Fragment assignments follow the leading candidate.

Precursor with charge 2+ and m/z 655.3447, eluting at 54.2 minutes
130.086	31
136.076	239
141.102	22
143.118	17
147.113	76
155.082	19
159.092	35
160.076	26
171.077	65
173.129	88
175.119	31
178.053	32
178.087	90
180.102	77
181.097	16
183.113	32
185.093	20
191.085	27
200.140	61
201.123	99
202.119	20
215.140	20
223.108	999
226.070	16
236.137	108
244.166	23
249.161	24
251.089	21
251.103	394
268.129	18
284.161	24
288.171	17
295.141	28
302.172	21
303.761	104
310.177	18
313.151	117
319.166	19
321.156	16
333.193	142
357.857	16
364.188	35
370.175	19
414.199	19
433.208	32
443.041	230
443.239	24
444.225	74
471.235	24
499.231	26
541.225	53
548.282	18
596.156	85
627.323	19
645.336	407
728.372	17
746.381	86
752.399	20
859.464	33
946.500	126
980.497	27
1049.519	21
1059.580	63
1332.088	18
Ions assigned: y1-NH3 at 130.086, imm Y at 136.076, y1 at 147.113, imm W at 159.092, int LS-CO at 173.129, int LS-H2O at 183.113, int PS at 185.093, int LS at 201.123, int LT at 215.140, a2 at 223.108, b2 at 251.103, int SLT-H2O at 284.161, int PSQ-H2O at 295.141, int SLT at 302.172, int PSQ at 313.151, y2 at 333.193, b3 at 364.188, int TPSQ at 414.199, b4-H2O at 433.208, y3-H2O at 443.239, y3-NH3 at 444.225, int PSQW at 499.231, y4 at 548.282, y5-H2O at 627.323, y5 at 645.336, y6-H2O at 728.372, y6 at 746.381, y7 at 859.464, y8 at 946.500, y9 at 1059.580
Assignment: SYLSLTPSQWK (confidence 0.99)
Modified residues: none
Calculated monoisotopic mass: 1308.6714 Da
Precursor mass error: +2.6 ppm
Share of listed intensity explained: 70%
Cleavages seen: 8 of 10
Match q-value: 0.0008
Protein's organism: Equus caballus

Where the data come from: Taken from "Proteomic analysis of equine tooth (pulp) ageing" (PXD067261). Sample species: Equus caballus. The sample: material: dental pulp of cheek tooth; extract: guanidine hydrochloride extract. The peptides result from digestion with trypsin. Data were collected on Q Exactive HF.